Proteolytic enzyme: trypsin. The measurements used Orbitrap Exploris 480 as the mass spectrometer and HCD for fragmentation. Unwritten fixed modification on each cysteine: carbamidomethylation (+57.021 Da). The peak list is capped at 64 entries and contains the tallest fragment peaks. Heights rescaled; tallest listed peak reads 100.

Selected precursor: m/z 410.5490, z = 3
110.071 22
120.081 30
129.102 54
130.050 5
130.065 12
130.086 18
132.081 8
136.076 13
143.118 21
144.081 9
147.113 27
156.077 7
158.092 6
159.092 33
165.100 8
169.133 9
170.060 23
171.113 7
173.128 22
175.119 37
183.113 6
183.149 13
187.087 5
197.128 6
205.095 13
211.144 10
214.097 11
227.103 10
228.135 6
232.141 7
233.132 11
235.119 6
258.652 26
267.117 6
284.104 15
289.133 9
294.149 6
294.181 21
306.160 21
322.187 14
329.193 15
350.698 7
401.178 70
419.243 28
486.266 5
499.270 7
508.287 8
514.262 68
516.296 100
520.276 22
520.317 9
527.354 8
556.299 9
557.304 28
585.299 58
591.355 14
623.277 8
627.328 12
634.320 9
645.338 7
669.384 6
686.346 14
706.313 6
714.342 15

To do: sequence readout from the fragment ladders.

With m/z 410.5490 and charge 3+, the precursor has a neutral mass of 1228.625 Da.

The y-ion series, read from the C-terminus, with a start of 19.018 (water plus a proton):
y1 175.119: +156.101 = R
y2 306.160: +131.041 = M
y3 419.243: +113.083 = L/I
y4 516.296: +97.053 = P
y5 645.338: +129.042 = E
End of the y ladder to MH+: 584.29 = a stretch of undetermined residues

Reading from the N-terminal end, the b series starts at a proton (1.007):
b 401.178: +400.171 = a stretch of undetermined residues
b 514.262: +113.084 = L/I
b 585.299: +71.037 = A
b 714.342: +129.043 = E

That gives [400.171]LAEPLMR; these steps do not settle the rest. Each L may be isoleucine.

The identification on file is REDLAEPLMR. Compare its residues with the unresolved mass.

400.171 = RED (calculated 400.171)
Peptide mass: 1228.623 Da (calculated).

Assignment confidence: firm
Ions assigned: 175.119 [y1], 306.160 [y2], 419.243 [y3], 516.296 [y4], 258.652 [y4^2], 645.338 [y5], 401.178 [b3], 514.262 [b4], 585.299 [b5], 714.342 [b6], 158.092 [y1-NH3], 289.133 [y2-NH3], 499.270 [y4-NH3], 627.328 [y5-H2O], 486.266 [a4], 557.304 [a5], 686.346 [a6], 183.149 [int PL-CO], 211.144 [int PL], 227.103 [int EP]